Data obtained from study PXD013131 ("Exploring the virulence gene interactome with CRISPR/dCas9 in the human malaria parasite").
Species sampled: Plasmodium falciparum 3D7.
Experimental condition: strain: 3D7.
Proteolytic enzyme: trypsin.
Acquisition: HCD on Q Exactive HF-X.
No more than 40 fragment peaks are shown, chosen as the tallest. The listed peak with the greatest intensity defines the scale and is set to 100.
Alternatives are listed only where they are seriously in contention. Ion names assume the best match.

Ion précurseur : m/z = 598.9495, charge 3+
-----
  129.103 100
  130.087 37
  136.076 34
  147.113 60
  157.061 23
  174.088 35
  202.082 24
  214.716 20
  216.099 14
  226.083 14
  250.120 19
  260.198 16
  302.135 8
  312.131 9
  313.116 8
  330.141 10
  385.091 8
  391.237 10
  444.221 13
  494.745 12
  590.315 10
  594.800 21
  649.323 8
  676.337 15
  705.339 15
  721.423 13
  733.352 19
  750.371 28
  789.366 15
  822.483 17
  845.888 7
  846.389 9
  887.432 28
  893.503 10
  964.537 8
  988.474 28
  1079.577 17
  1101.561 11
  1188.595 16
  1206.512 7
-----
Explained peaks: 147.113 y1; 260.198 y2; 391.237 y3; 649.323 y5; 750.371 y6; 887.432 y7; 444.221 y7(2+); 988.474 y8; 494.745 y8(2+); 1101.561 y9; 1188.595 y10; 594.800 y10(2+); 676.337 y11(2+); 733.352 y12(2+); 202.082 b2; 330.141 b3; 129.103 y1-H2O; 130.087 y1-NH3; 312.131 b3-H2O; 313.116 b3-NH3; 174.088 a2; 216.099 internal-SQ; 136.076 Imm-Y
Candidate sequences:
  NSQNYSLTHTEEMIK: 99%
PTMs: none | Backbone bonds with an ion: 12 of 14 | Protein's organism: Plasmodium falciparum | Precursor neutral mass: 1793.827 Da